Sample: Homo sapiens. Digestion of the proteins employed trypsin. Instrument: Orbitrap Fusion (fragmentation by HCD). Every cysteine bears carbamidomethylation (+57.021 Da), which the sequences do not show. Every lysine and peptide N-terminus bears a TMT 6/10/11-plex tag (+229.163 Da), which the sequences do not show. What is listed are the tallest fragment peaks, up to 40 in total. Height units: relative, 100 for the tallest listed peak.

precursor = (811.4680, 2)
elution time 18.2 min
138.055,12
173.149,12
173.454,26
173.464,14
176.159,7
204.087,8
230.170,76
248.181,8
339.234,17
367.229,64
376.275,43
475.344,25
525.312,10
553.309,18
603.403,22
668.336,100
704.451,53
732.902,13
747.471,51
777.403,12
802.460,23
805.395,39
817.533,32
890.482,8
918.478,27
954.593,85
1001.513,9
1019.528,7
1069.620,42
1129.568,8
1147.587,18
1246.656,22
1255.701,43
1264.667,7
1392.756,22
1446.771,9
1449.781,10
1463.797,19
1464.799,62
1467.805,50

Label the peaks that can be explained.
668.34 -> b3; 954.59 -> y6; 230.17 -> cleaved tag; 367.23 -> b1; 704.45 -> y4; 1255.70 -> y8; 376.28 -> y1; 1069.62 -> y7; 805.40 -> b4; 817.53 -> y5; 918.48 -> b5; 475.34 -> y2; 802.46 -> p-H2O 2+; 1246.66 -> b8; 603.40 -> y3; 1147.59 -> b7; 553.31 -> b2; 339.23 -> a1; 777.40 -> a4; 525.31 -> a2; 1001.51 -> b6-H2O; 1129.57 -> b7-H2O; 890.48 -> a5; 1019.53 -> b6

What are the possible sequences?
* HWDHLTQVK	0.99

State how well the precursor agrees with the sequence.
That is an error of +4.5 ppm, since the calculated m/z is 811.4644.

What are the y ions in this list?
y1, y2, y3, y4, y5, y6, y7 and y8.